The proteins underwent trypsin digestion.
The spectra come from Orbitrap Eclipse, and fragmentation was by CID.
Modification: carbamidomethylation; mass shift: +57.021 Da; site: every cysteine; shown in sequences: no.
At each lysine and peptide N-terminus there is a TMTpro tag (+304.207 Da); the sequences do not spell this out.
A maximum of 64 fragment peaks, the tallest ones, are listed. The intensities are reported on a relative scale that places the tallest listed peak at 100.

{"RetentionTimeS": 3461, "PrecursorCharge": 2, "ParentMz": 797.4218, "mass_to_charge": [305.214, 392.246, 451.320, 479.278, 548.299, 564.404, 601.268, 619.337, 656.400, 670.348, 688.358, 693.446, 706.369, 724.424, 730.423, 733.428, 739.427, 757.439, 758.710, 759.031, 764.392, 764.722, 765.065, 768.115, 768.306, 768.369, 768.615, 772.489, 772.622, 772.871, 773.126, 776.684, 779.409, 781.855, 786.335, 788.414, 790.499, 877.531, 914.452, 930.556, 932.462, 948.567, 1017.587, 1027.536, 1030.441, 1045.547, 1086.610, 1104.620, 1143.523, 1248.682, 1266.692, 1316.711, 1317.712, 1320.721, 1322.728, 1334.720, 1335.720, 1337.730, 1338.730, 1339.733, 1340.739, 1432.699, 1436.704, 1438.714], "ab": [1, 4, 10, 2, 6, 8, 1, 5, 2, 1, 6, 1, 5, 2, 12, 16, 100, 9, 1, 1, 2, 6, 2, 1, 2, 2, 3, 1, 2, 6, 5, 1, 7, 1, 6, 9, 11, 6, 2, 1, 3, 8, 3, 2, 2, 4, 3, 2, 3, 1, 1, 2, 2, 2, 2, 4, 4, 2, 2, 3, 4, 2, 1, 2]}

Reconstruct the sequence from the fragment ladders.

With m/z 797.4218 and charge 2+, the precursor has a neutral mass of 1592.829 Da.

In the y series, reading runs from the C-terminus and begins at water plus a proton (19.018):
y1 451.320: +432.302 = K(+304.21)
y2 564.404: +113.084 = L/I
y3 693.446: +129.042 = E
y4 790.499: +97.053 = P
y5 877.531: +87.032 = S
y6 948.567: +71.036 = A
From the last y ion to the intact peptide (MH+): 645.27 = a gap, not read here

b ions: N-terminus first, starting mass one proton (1.007):
b1 392.246: +391.239 = S with the terminal +304.21
b2 479.278: +87.032 = S
b ion 1030.441: +551.163 = a gap, not read here
b ion 1143.523: +113.082 = L/I
Delta (MH+ - H2O - last b): 432.30 = K(+304.21)

The complement of y 948.567 lies 167.00 from b 479.278: S(+79.97)

Peptide matched to the spectrum: SSS(ph)ASPELK, computed mass 1592.831 Da. The steps do not tell L from I, so the letters chosen there are not shown by the ladders.

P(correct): 0.98
Identified fragments: whole tag at 305.214, b1+ at 392.246, y1+ at 451.320, b2+ at 479.278, b3-H3PO4+ at 548.299, y2+ at 564.404, b4-H3PO4+ at 619.337, y3+ at 693.446, b5-H3PO4+ at 706.369, y4-H2O+ at 772.489, b5-H2O+ at 786.335, precursor-H2O++ at 788.414, y4+ at 790.499, y5+ at 877.531, y6-H2O+ at 930.556, b7-H3PO4+ at 932.462, y6+ at 948.567, y7-H3PO4+ at 1017.587, b7+ at 1030.441, b8-H3PO4+ at 1045.547, y8-H3PO4+ at 1104.620, b8+ at 1143.523